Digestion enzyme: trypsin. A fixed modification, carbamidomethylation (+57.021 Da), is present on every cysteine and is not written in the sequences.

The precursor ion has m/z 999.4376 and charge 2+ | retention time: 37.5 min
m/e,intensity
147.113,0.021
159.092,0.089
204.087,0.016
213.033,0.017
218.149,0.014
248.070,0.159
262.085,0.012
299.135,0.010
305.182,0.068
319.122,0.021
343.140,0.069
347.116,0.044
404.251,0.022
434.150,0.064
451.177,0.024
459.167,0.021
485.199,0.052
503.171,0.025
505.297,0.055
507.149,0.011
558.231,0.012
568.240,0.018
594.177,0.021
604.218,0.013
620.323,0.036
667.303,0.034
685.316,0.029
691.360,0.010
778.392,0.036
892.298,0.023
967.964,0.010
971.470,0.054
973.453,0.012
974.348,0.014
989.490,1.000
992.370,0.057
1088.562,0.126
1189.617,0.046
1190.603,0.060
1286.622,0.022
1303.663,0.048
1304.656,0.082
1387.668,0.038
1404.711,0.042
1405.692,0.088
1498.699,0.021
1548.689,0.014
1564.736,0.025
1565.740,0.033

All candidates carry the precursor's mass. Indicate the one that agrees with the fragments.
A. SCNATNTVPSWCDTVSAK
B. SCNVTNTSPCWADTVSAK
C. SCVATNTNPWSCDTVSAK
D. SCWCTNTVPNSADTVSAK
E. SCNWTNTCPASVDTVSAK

The answer is D, SCWCTNTVPNSADTVSAK. b and y ions with a match: 8 for A, 8 for B, 7 for C, 17 for D and 7 for E.

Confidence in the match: 99%
Annotated peaks: 147.11 = y1; 159.09 = W immonium; 218.15 = y2; 248.07 = b2; 262.09 = internal-CT; 299.14 = internal-PNS; 305.18 = y3; 319.12 = internal-CW-CO; 347.12 = internal-CW; 404.25 = y4; 434.15 = b3; 485.20 = internal-PNSAD; 505.30 = y5; 507.15 = internal-CWC; 594.18 = b4; 620.32 = y6; 691.36 = y7; 778.39 = y8; 892.30 = b7-H2O; 971.47 = y10-H2O; 989.49 = y10; 992.37 = b8-NH3; 1088.56 = y11; 1189.62 = y12; 1286.62 = y13-NH3; 1303.66 = y13; 1387.67 = y14-NH3; 1404.71 = y14; 1564.74 = y15; 1565.74 = y15 M+1